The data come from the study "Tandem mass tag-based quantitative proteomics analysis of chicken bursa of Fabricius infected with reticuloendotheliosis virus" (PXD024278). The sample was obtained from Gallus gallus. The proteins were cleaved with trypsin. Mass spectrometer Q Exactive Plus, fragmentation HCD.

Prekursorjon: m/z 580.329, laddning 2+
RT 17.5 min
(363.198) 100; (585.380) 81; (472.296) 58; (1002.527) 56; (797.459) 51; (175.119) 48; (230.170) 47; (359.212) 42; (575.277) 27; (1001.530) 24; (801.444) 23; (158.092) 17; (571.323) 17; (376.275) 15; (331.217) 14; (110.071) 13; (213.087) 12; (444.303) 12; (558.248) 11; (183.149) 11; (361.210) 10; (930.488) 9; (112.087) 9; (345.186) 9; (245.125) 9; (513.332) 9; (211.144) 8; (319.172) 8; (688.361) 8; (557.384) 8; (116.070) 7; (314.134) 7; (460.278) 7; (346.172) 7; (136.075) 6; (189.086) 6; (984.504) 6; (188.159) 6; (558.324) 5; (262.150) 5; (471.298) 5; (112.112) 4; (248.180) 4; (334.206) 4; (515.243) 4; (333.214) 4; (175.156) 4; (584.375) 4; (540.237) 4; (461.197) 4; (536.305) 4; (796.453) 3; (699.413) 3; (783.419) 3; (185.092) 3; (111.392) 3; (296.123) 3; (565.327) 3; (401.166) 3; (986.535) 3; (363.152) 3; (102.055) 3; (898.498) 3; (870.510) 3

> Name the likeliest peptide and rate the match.
[TMT6plex]-ELIPDTSR - 0.99

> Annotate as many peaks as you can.
Imm-E 102.055
Imm-R-NH3 112.087
y1-NH3 158.092
y1 175.119
internal IP-CO 183.149
internal PD-CO 185.092
internal TS 189.086
internal IP 211.144
internal PD 213.087
intact tag 230.170
y2-NH3 245.125
y2 262.150
internal PDT-H2O 296.123
internal PDT 314.134
a1 331.217
y3-H2O 345.186
y3-NH3 346.172
b1 359.212
y3 363.198
internal PDTS 401.166
a2 444.303
y4-NH3 461.197
b2 472.296
a3 557.384
y5-NH3 558.248
precursor-H2O^2 571.323
y5 575.277
b3 585.380
y6 688.361
b5 797.459
y7 801.444
a6 870.510
b6 898.498